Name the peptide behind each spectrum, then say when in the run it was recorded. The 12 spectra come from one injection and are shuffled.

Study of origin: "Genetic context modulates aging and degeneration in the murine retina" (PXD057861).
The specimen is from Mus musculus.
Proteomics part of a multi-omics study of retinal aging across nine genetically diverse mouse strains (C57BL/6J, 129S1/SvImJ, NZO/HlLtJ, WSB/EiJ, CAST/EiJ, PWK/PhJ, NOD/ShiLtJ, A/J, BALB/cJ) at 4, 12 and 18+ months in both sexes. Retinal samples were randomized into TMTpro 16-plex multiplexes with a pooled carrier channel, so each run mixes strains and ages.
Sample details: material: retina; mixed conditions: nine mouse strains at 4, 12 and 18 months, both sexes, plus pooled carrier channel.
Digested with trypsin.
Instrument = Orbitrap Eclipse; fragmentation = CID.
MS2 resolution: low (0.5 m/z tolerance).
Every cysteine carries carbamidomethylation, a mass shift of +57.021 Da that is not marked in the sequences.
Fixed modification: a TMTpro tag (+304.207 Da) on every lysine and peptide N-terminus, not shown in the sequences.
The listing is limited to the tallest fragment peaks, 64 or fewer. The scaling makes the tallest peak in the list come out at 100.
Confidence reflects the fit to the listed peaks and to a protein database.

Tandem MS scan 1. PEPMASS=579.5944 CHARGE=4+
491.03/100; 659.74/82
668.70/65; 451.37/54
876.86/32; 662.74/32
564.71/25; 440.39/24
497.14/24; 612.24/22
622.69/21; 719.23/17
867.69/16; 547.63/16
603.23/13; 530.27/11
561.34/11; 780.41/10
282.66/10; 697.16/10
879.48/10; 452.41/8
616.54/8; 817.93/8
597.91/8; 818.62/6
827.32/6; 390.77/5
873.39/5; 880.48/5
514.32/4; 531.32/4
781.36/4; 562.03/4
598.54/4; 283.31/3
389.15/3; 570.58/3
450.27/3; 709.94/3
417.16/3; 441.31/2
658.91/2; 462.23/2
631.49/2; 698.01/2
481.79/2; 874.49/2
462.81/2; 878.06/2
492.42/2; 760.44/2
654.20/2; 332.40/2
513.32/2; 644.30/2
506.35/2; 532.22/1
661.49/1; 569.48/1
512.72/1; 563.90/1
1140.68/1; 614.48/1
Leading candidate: FADAAVLETLGPYVLK
Confidence in the match: confident
Competing matches: nothing close
Peak identities:
282.66  y2++
440.39  b6++
451.37  y1
491.03  y6++
497.14  b7++
547.63  y7++
561.34  b8++
564.71  y2
597.91  y8++
612.24  b9++
659.74  b10-H2O++
662.74  y9++
668.70  b10++
697.16  b11++
709.94  y10-H2O++
719.23  y10++
780.41  b5
781.36  b5 iso1
867.69  b14-H2O++
876.86  b14++
879.48  b6
880.48  b6 iso1
Recorded at 139.4 min

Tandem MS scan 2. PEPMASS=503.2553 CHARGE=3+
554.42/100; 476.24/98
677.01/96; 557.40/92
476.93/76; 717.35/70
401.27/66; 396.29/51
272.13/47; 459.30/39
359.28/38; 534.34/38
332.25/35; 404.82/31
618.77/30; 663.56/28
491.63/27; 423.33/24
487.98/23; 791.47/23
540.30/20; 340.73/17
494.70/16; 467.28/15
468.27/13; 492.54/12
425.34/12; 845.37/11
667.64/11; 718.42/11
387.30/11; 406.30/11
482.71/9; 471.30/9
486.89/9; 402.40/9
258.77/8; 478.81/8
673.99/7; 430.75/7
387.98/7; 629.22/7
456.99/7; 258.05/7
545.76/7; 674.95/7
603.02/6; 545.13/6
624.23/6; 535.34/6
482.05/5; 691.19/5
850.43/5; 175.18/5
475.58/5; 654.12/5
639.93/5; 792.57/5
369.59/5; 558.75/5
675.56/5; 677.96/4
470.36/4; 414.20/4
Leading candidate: TQEQCGVEPR
Confidence in the match: confident
Competing matches: nothing close
Peak identities:
175.18  y1
272.13  y2
359.28  y6++
401.27  y3
402.40  y3 iso1
406.30  b1
423.33  y7++
467.28  b5-H2O++
476.24  b5++
478.81  y8-H2O++
487.98  y8++
534.34  b2
535.34  b2 iso1
540.30  y5-NH3
554.42  b7++
557.40  y5
618.77  b8++
663.56  b3
667.64  b9++
717.35  y6
718.42  y6 iso1
791.47  b4
792.57  b4 iso1
845.37  y7
Recorded at 30.3 min

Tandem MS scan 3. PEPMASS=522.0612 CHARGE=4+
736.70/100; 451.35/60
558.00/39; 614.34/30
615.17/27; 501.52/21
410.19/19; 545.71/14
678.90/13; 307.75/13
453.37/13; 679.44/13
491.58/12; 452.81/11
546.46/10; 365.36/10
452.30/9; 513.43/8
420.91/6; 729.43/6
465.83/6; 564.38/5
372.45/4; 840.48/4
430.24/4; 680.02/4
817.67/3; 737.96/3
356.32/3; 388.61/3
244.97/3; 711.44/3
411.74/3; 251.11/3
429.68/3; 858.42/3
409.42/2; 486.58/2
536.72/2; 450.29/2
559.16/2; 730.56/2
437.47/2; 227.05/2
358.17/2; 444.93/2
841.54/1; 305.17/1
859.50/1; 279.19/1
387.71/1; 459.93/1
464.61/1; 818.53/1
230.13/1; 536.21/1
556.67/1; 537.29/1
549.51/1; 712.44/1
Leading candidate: LREAVQLLEDYK
Confidence in the match: confident
Competing matches: nothing close
Peak identities:
307.75  y2++
365.36  y3++
451.35  y1
452.30  y1 iso1
501.52  b6++
558.00  b7++
614.34  y2
678.90  b9++
711.44  y3-H2O
712.44  y3-H2O iso1
729.43  y3
730.56  y3 iso1
736.70  b10++
840.48  y4-H2O
841.54  y4-H2O iso1
858.42  y4
859.50  y4 iso1
Recorded at 111.0 min

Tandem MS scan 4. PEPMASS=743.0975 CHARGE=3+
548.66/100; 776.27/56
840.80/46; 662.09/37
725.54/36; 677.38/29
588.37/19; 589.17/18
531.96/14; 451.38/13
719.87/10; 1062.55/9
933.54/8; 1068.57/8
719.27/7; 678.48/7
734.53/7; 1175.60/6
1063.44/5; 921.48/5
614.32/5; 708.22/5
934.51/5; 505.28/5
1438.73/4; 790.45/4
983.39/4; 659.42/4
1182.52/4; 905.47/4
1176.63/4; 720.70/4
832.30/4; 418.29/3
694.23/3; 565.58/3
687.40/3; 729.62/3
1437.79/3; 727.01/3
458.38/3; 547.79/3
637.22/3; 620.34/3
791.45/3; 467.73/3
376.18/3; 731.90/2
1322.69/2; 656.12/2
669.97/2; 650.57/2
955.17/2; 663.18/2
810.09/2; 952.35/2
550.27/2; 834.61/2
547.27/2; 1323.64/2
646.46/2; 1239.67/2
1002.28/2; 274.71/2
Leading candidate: LLDSTVELFDIEPK
Confidence in the match: confident
Competing matches: nothing close
Peak identities:
418.29  b1
451.38  y1
531.96  b7++
588.37  b8++
646.46  b3
659.42  y3-H2O
662.09  b9++
677.38  y3
678.48  y3 iso1
719.87  b10++
776.27  b11++
790.45  y4
834.61  b5
840.80  b12++
933.54  b6
934.51  b6 iso1
1062.55  b7
1063.44  b7 iso1
1175.60  b8
1176.63  b8 iso1
1322.69  b9
1323.64  b9 iso1
1437.79  b10
Recorded at 138.6 min

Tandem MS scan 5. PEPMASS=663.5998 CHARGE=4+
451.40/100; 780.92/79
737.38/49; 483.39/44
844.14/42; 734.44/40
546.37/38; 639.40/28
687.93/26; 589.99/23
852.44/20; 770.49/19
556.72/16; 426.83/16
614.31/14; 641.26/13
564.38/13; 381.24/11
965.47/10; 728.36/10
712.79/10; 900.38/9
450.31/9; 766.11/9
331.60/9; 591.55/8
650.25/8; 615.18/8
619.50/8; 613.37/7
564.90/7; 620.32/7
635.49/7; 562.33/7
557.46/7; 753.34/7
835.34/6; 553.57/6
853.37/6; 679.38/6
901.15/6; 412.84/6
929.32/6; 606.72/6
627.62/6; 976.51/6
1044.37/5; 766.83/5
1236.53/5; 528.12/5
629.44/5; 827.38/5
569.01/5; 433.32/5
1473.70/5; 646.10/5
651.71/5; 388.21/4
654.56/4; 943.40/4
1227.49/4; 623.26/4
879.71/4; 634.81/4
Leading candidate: QCCVLFDFVSDPLSDLK
Confidence in the match: confident
Competing matches: nothing close
Peak identities:
426.83  b4++
451.40  y1
483.39  b5++
546.37  y2-H2O or y7++
556.72  b6++
564.38  y2
589.99  y8++
614.31  b7++
639.40  y9++
679.38  y3
687.93  b8++
712.79  y10++
728.36  b9-H2O++
737.38  b9++
753.34  b3
770.49  y11++
780.92  b10++
844.14  y12++
852.44  b4
853.37  b4 iso1
879.71  y5
900.38  y13++
943.40  b13++
965.47  b5
976.51  y6
1227.49  b7
1473.70  b9
Recorded at 142.3 min

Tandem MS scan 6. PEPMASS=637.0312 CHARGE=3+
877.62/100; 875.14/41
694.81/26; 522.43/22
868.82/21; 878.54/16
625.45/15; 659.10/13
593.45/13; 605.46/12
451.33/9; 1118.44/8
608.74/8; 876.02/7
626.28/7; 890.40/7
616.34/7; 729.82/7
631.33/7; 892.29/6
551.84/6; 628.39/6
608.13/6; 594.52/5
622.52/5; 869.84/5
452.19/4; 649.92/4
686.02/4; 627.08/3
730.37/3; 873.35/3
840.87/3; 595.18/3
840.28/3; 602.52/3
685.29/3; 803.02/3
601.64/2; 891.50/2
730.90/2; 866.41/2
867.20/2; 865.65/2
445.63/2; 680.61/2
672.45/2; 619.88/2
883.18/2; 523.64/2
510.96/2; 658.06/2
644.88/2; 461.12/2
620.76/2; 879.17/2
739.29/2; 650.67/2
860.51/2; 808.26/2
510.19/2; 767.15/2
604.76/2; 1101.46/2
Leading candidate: RPSASSPNNTAAK
Confidence in the match: confident
Competing matches: nothing close
Peak identities:
451.33  y1
452.19  y1 iso1
522.43  y2
593.45  y3
594.52  y3 iso1
628.39  b3-NH3
659.10  b10++
694.81  b11++
Recorded at 28.7 min

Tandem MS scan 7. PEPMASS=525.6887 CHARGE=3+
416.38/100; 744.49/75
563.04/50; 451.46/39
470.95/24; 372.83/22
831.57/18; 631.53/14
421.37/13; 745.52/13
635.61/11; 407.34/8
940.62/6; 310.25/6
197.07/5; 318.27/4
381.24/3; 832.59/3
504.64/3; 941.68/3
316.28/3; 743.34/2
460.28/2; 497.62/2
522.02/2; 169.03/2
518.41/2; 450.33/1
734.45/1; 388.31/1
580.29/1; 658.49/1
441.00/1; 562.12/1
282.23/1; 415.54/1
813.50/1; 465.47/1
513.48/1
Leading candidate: VNIIPVIAK
Confidence in the match: confident
Competing matches: nothing close
Peak identities:
316.28  b3++
318.27  y3++
372.83  b4++
407.34  y5-H2O++
416.38  y5++
421.37  b5++
451.46  y1
470.95  b6++
563.04  b8++
631.53  b3
635.61  y3
744.49  b4
745.52  b4 iso1
831.57  y5
832.59  y5 iso1
940.62  b6
941.68  b6 iso1
Recorded at 104.5 min

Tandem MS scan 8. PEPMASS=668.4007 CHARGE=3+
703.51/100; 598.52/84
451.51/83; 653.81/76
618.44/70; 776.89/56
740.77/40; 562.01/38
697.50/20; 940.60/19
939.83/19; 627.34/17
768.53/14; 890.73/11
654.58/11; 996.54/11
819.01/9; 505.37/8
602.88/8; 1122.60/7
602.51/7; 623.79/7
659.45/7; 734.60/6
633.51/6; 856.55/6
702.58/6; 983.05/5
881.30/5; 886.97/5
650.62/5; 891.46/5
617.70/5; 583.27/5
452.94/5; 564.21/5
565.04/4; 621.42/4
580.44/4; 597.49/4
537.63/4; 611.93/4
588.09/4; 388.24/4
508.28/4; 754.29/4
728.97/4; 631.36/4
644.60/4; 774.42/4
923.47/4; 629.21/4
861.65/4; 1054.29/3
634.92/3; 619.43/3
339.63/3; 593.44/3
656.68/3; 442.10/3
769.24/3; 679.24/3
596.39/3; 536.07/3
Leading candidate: IGYNQELIAVFK
Confidence in the match: confident
Competing matches: nothing close
Peak identities:
451.51  y1
505.37  b6++
562.01  b7++
580.44  y2-H2O
598.52  y2
618.44  b8++
653.81  b9++
697.50  y3
703.51  b10++
768.53  y4
776.89  b11++
1122.60  b7
Recorded at 116.6 min

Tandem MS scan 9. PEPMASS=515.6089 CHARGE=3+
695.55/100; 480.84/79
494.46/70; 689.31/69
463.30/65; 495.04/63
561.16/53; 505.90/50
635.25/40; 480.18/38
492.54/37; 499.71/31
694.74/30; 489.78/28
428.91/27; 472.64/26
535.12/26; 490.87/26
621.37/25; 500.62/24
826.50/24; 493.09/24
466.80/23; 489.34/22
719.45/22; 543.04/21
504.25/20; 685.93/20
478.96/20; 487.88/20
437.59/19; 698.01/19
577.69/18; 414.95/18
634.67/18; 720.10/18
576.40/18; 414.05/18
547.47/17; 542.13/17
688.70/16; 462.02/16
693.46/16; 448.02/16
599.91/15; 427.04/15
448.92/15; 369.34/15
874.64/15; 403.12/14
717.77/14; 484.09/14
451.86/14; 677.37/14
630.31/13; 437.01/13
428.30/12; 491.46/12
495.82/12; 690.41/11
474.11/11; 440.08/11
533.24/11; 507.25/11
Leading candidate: TQNAHQVASER
Confidence in the match: confident
Competing matches: nothing close
Peak identities:
414.05  y7++
428.91  b5++
492.54  b6++
561.16  y5
621.37  b9++
630.31  b3-H2O
685.93  b10++
689.31  y6
690.41  y6 iso1
719.45  b4
826.50  y7
Recorded at 23.2 min

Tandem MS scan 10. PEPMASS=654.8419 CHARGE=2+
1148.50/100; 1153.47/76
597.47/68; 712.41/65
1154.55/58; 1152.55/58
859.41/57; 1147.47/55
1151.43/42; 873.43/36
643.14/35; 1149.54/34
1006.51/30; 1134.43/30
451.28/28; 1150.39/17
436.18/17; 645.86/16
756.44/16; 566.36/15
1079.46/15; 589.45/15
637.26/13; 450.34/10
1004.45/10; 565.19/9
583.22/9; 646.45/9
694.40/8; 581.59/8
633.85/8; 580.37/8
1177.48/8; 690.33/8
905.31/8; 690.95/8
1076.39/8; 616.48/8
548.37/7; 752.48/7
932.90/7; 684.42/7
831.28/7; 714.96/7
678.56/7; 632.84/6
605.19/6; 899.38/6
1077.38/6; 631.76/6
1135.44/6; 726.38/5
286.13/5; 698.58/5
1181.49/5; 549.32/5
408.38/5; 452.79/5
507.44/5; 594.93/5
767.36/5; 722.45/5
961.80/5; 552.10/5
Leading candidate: MFEFFQR
Confidence in the match: confident
Competing matches: nothing close
Peak identities:
286.13  y2-NH3
408.38  a1
436.18  b1
450.34  y3
565.19  b2-H2O
580.37  y4-NH3
583.22  b2
597.47  y4
645.86  prec-H2O++
684.42  a3
694.40  b3-H2O
712.41  b3
726.38  y5
859.41  b4
873.43  y6
1006.51  b5
1134.43  b6
1135.44  b6 iso1
Recorded at 105.1 min

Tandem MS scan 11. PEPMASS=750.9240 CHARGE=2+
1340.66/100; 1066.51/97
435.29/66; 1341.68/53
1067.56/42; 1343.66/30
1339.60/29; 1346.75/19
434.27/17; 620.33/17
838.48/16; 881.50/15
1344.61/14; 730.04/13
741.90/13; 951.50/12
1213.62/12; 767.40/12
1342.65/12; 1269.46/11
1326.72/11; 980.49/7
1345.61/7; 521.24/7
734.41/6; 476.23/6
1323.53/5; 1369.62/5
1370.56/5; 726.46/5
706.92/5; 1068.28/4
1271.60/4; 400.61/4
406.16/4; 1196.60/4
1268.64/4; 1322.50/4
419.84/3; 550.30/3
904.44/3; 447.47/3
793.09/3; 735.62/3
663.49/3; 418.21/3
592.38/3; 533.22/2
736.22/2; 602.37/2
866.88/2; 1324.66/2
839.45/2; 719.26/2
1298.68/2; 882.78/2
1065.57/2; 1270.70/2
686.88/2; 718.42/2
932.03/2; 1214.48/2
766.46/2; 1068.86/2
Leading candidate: ESVFALDFLR
Confidence in the match: confident
Competing matches: nothing close
Peak identities:
406.16  a1
418.21  y3-NH3
434.27  b1
435.29  y3
521.24  b2
533.22  y4-NH3
550.30  y4
592.38  a3
602.37  b3-H2O
620.33  b3
663.49  y5
734.41  y6
741.90  prec-H2O++
767.40  b4
838.48  b5
839.45  b5 iso1
881.50  y7
951.50  b6
980.49  y8
1066.51  b7
1067.56  y9
1196.60  b8-NH3
1213.62  b8
1214.48  b8 iso1
1326.72  b9
Recorded at 120.7 min

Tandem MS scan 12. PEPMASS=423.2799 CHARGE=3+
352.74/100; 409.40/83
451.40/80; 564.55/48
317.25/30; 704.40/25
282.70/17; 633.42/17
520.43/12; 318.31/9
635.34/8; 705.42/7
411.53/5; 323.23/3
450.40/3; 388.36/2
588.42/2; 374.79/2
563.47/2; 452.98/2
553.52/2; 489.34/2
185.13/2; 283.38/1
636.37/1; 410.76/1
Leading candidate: TLGGALK
Confidence in the match: confident
Competing matches: nothing close
Peak identities:
282.70  y2++
317.25  b4++
352.74  b5++
409.40  b6++
451.40  y1
564.55  y2
633.42  b4
635.34  y3
636.37  y3 iso1
704.40  b5
705.42  b5 iso1
Recorded at 60.1 min